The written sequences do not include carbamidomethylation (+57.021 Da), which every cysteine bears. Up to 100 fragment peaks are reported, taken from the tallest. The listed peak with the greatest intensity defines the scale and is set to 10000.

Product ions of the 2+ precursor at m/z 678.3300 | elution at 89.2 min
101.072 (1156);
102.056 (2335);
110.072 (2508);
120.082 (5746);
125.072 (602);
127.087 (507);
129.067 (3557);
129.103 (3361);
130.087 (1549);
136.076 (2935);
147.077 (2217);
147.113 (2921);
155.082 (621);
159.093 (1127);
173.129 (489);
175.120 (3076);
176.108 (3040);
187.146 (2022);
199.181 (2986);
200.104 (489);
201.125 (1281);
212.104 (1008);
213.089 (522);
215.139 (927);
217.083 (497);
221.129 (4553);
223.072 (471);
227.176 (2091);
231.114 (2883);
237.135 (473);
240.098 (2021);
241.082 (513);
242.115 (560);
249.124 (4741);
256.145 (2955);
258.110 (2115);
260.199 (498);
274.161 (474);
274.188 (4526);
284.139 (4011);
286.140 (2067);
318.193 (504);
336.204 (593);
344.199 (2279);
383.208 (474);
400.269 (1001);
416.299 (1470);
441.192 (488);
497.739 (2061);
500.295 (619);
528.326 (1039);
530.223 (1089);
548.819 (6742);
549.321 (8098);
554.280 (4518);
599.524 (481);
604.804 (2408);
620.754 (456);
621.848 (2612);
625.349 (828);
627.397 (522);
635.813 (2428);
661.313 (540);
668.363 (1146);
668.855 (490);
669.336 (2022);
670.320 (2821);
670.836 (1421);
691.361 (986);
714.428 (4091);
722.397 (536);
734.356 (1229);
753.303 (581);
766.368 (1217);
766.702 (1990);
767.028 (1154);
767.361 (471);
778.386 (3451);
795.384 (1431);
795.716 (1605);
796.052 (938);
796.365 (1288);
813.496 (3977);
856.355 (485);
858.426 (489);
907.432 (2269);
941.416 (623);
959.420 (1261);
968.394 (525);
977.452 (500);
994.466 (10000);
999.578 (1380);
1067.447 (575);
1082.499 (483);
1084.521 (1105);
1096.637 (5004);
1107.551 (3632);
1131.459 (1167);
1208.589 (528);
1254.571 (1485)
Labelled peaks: 102.056: immonium E; 120.082: immonium F; 129.103: y1-H2O; 130.087: y1-NH3; 147.113: y1; 221.129: a2; 231.114: b2-H2O; 249.124: b2; 260.199: y2; 344.199: b3-H2O; 416.299: y3; 497.739: y8++; 554.280: y9++; 604.804: y10++; 669.336: precursor-H2O++; 691.361: y5; 778.386: y6; 907.432: y7; 994.466: y8; 1107.551: y9; 1208.589: y10
Best candidate: FTISESCDRIK
P(correct): 0.90
Chemical formula: C57H94N16O20S | Calculated monoisotopic mass: 1354.6551 Da | Matched intensity: 34% | Source protein: Transducin-like enhancer protein 4 (TLE4, Q04727) | Protein positions: 26-36 | Observed mass: 1354.645 Da
Likely interfering peptide: EQPWVSVQPRK, 2+, precursor 677.37. Ions: 258.110: b2; 400.269: y3; 528.326: y4; 627.397: y5; 714.428: y6; 813.496: y7; 999.578: y8; 1096.637: y9

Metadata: Taxonomy: Homo sapiens. Sample conditions: material: cells; extract: HLA class I bound peptides (immunoprecipitation); fraction: SCX fraction 2. Fragment ions were generated by HCD.